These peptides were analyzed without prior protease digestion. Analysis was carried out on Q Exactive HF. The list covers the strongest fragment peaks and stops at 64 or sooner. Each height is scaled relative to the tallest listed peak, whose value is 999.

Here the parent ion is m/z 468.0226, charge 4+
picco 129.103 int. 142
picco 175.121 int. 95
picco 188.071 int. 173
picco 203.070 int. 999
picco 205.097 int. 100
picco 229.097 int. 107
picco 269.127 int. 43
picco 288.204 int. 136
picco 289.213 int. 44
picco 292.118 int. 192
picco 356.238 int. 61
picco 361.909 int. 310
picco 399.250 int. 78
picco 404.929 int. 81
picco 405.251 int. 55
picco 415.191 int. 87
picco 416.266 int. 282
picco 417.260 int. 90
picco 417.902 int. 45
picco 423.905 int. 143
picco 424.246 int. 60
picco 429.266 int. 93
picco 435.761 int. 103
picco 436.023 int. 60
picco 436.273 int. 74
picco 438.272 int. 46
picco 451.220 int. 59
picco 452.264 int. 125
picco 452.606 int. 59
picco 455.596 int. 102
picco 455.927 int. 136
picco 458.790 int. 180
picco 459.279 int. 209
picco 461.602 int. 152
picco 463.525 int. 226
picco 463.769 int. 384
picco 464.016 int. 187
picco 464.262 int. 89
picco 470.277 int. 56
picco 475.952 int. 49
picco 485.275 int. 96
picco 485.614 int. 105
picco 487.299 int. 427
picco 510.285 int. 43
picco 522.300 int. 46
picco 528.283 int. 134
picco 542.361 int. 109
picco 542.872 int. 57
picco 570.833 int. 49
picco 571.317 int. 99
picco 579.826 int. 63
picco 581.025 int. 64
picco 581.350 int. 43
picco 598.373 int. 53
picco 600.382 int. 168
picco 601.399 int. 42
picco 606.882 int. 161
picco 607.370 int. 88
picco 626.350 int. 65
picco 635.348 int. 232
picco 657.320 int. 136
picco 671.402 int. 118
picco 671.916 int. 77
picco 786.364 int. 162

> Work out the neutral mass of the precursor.
It comes to 1868.061 Da, via (m/z − 1.00728) × 4.

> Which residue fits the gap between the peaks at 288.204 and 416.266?
Taking the difference yields 128.062, in agreement with glutamine (Q), residue mass 128.059.

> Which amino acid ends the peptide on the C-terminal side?
Arginine (R)

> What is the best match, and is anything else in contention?
ERELEEARKKLAQIR
Posterior probability: 99%
Not ruled out: -

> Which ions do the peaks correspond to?
y1+ (175.12), y2+ (288.20), y3+ (416.27), y4+ (487.30), y5+ (600.38), y9++ (542.36), y9+++ (361.91), y10++ (606.88), y10+++ (404.93), y11++ (671.40), y14++++ (435.76), b3+ (415.19), b4+ (528.28), b5+ (657.32), b6+ (786.36), b10++ (635.35), b10+++ (423.91), b11+++ (461.60), b12+++ (485.28), y4-NH3+ (470.28), y10-NH3++ (598.37), b2-NH3+ (269.13), b10-H2O++ (626.35), precursor-H2O++++ (463.53), precursor-NH3++++ (463.77), internal-ARK (356.24), precursor-NH3++++ 13C (464.02), precursor-NH3++++ 13C2 (464.26)